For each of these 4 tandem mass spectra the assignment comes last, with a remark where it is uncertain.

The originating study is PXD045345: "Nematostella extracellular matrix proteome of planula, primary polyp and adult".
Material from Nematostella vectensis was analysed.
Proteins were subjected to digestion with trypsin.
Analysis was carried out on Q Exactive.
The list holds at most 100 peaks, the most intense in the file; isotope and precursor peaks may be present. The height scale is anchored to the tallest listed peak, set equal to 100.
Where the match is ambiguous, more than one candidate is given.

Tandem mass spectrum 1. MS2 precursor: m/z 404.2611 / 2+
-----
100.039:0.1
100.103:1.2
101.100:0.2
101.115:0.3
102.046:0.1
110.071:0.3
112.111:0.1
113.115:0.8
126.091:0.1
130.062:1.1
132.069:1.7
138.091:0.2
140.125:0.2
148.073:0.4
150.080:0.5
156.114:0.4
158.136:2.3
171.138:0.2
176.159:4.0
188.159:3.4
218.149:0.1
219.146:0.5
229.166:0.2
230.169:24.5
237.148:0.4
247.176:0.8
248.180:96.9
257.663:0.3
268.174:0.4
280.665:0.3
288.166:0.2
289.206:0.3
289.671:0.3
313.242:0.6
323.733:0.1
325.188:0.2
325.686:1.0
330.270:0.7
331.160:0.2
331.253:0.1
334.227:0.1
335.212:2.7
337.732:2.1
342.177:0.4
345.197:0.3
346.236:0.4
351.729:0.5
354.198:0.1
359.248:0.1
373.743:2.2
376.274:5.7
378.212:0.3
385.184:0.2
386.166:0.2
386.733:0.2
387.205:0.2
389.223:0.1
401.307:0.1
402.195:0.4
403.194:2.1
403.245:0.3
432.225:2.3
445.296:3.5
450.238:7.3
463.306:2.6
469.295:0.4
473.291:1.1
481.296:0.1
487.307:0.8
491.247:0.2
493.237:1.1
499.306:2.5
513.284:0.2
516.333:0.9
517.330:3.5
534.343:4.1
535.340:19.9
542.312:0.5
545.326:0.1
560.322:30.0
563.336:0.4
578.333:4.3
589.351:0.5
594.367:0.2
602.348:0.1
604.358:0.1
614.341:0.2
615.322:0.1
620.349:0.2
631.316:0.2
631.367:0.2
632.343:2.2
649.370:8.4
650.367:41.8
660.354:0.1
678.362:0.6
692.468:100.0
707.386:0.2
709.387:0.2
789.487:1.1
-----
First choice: not identified

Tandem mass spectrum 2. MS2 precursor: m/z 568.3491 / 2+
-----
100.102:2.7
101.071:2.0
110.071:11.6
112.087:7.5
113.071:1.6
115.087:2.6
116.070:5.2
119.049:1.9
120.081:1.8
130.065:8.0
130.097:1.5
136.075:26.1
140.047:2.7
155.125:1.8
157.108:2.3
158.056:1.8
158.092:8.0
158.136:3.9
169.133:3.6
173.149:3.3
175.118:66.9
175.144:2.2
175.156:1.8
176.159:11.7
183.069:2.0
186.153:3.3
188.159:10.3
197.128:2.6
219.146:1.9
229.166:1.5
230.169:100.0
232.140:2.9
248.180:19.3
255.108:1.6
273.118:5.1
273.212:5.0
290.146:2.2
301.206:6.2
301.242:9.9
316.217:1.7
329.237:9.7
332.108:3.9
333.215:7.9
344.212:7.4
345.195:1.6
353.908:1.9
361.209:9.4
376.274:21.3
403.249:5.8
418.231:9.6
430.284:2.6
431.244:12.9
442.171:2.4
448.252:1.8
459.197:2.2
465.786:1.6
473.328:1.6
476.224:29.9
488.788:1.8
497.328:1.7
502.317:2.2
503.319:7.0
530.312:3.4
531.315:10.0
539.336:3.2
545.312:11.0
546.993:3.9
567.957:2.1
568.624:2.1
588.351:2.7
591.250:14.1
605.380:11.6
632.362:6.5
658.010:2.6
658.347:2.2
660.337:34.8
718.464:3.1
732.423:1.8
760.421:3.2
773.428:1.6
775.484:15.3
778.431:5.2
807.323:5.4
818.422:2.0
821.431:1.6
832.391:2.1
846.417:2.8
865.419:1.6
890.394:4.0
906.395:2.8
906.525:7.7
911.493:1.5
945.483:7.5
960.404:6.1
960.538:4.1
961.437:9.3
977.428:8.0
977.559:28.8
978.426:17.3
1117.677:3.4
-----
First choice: unassigned

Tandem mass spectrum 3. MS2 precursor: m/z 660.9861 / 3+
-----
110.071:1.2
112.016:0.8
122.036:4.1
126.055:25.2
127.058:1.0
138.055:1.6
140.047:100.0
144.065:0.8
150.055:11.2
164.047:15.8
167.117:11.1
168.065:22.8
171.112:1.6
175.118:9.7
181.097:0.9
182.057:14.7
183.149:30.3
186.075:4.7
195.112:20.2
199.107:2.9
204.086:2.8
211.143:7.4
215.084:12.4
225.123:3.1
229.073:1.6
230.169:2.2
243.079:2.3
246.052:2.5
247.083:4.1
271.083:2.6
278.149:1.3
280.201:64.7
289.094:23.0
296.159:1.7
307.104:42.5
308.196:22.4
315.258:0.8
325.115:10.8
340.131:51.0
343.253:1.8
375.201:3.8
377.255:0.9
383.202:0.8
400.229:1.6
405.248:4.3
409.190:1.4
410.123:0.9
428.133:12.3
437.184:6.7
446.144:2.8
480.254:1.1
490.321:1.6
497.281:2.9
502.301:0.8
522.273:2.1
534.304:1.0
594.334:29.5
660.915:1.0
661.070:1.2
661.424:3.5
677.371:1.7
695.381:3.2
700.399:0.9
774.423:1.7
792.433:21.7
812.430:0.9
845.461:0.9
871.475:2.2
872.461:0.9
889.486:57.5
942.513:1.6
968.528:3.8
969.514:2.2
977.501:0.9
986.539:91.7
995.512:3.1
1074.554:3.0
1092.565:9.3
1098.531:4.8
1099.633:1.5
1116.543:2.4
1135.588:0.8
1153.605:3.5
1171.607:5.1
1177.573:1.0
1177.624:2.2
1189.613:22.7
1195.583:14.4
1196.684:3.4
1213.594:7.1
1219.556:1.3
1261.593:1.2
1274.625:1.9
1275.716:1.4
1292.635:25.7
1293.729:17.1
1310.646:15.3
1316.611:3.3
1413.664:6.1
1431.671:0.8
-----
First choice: unidentified

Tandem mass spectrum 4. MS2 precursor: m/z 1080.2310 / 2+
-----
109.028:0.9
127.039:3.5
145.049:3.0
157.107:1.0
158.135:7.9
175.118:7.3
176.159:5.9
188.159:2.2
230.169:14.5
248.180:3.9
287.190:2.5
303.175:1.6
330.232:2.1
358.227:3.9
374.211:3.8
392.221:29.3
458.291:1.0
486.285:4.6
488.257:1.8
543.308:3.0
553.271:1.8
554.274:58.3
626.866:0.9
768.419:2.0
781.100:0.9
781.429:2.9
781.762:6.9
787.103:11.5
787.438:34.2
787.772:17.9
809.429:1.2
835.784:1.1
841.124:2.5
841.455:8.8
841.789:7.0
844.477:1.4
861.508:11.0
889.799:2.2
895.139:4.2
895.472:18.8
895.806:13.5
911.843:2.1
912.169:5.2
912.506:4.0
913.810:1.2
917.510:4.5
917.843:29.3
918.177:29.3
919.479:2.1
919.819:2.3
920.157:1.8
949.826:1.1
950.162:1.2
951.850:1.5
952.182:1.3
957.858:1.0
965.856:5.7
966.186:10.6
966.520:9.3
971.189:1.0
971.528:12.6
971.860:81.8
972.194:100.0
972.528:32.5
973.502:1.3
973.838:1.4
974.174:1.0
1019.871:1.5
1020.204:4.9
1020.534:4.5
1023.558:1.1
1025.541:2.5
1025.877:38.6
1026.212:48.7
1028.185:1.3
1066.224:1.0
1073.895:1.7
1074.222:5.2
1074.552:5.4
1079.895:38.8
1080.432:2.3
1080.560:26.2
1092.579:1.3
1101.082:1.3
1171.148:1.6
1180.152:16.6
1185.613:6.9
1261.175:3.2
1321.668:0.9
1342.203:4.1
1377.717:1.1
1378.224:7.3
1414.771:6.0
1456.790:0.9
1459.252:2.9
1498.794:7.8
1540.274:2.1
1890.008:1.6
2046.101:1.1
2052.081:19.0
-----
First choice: unknown